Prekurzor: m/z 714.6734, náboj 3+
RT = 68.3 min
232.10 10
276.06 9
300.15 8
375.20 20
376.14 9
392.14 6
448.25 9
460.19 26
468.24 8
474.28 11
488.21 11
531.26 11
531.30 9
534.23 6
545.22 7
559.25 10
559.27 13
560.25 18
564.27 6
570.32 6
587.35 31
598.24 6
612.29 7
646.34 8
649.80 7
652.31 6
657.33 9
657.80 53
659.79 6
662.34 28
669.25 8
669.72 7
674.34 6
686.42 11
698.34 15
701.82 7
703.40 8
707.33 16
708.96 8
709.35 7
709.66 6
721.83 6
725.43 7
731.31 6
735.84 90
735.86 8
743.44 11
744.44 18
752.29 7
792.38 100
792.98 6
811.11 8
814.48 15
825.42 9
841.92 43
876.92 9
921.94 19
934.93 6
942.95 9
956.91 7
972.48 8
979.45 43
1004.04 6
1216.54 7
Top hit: AIDC[Carbamidomethyl]VIGVPC[Carbamidomethyl]YFTDAERR (confidence 0.90)
Mods: carbamidomethylation on C4 and carbamidomethylation on C10
Theoretical neutral mass: 2141.0034 Da
Error: -2.3 ppm
Explained intensity: 48%
Cleavages seen: 8 of 17
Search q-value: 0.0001
Precursor neutral mass: 2140.998 Da
Assigned peaks: y13²⁺ (792.38), y12²⁺ (735.84), y10²⁺ (657.80), y16²⁺ (979.45), y14²⁺ (841.92), b4 (460.19), y15²⁺ (921.94), y11²⁺ (707.33), a5 (531.26), internal IDC[Carbamidomethyl]V (488.21), b5 (559.25), y4 (531.30), b3 (300.15)

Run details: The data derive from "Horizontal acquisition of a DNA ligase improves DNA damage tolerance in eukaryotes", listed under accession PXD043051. In terms of species, the sample is from Adineta vaga. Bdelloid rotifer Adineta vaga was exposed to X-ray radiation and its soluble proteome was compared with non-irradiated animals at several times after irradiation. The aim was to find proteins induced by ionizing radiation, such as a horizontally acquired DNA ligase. Conditions of this sample: material: whole animal soluble protein extract. Proteins were proteolysed with trypsin. What were the spectra measured on? timsTOF Pro.